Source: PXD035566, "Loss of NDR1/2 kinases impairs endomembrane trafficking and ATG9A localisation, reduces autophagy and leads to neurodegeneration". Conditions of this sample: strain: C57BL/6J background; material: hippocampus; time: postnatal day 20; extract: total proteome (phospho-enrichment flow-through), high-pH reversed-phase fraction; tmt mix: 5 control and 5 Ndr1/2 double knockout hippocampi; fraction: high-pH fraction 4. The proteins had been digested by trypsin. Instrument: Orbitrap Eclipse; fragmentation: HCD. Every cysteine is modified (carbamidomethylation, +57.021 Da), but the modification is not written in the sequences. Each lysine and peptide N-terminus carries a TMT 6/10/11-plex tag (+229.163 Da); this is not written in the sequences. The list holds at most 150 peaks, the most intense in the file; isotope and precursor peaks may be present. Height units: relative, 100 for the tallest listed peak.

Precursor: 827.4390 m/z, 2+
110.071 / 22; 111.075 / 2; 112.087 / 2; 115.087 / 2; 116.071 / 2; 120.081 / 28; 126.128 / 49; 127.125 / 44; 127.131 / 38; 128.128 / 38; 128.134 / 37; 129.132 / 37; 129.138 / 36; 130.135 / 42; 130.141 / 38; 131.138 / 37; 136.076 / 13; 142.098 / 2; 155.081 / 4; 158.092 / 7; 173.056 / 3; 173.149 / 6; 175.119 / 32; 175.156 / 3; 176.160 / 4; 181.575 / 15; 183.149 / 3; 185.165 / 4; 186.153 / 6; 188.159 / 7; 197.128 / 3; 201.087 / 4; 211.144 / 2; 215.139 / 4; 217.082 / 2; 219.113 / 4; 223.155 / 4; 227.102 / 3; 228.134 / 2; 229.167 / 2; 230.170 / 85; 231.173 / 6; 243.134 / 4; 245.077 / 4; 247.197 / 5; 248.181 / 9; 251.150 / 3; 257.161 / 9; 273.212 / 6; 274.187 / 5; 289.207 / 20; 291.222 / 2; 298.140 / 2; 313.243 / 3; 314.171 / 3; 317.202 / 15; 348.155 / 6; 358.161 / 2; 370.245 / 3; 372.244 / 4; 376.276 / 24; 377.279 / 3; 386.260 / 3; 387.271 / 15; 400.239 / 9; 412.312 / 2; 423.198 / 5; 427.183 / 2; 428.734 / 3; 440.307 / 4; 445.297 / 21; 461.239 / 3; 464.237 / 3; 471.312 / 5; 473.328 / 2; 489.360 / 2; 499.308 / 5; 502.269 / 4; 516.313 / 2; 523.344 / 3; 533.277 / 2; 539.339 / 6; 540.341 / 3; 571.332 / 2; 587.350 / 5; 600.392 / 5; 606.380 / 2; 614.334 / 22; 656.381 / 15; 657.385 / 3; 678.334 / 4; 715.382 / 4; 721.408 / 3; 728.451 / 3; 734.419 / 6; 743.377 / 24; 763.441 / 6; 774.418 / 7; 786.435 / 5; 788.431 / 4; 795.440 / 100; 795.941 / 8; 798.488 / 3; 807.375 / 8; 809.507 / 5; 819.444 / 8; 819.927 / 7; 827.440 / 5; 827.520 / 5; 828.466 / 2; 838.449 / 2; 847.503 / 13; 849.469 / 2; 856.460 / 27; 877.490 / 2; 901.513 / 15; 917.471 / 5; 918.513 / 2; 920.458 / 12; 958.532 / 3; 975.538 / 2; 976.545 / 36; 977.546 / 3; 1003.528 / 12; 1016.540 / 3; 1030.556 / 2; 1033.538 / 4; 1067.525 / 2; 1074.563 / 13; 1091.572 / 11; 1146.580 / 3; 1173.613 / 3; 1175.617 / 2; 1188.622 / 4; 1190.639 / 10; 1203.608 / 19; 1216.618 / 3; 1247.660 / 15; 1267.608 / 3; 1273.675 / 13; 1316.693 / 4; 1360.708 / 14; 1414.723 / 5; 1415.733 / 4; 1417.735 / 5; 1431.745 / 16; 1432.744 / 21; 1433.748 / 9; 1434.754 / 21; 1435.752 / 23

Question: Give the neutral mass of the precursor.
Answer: That works out to 1652.863 Da: (m/z − 1.00728) × 2.

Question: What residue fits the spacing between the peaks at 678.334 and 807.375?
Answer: Difference 129.041, in line with glutamate (E) (residue mass 129.043).

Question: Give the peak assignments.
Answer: 112.087 [immonium R-NH3]; 120.081 [immonium F]; 126.128 [reporter ion]; 127.125 [reporter ion]; 127.131 [reporter ion]; 128.128 [reporter ion]; 128.134 [reporter ion]; 129.132 [reporter ion]; 129.138 [reporter ion]; 130.135 [reporter ion]; 130.141 [reporter ion]; 131.138 [reporter ion]; 158.092 [y1-NH3]; 175.119 [y1]; 230.170 [intact tag]; 231.173 [intact tag isotope]; 257.161 [y2-NH3]; 274.187 [y2]; 289.207 [a1]; 314.171 [int AEI]; 317.202 [b1]; 348.155 [int FAE]; 358.161 [int DEL]; 370.245 [y3-NH3]; 387.271 [y3]; 400.239 [b2-CH4SO]; 461.239 [int ELFA]; 464.237 [b2]; 499.308 [b3-CH4SO]; 516.313 [y4]; 587.350 [y5]; 614.334 [b4-CH4SO]; 678.334 [b4]; 734.419 [y6]; 743.377 [b5-CH4SO]; 795.440 [p-CH4SO++]; 795.941 [p-CH4SO++ isotope]; 807.375 [b5]; 827.440 [p++]; 847.503 [y7]; 856.460 [b6-CH4SO]; 920.458 [b6]; 958.532 [y8-H2O]; 976.545 [y8]; 977.546 [y8 isotope]; 1003.528 [b7-CH4SO]; 1067.525 [b7]; 1074.563 [b8-CH4SO]; 1091.572 [y9]; 1173.613 [y10-NH3]; 1190.639 [y10]; 1203.608 [b9-CH4SO]; 1267.608 [b9]; 1273.675 [y11-CH4SO]; 1316.693 [b10-CH4SO]

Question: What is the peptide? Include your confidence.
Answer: SM[Oxidation]VDELFAEIVR (99%)

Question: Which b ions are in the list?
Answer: b1, b2, b4, b5, b6, b7 and b9.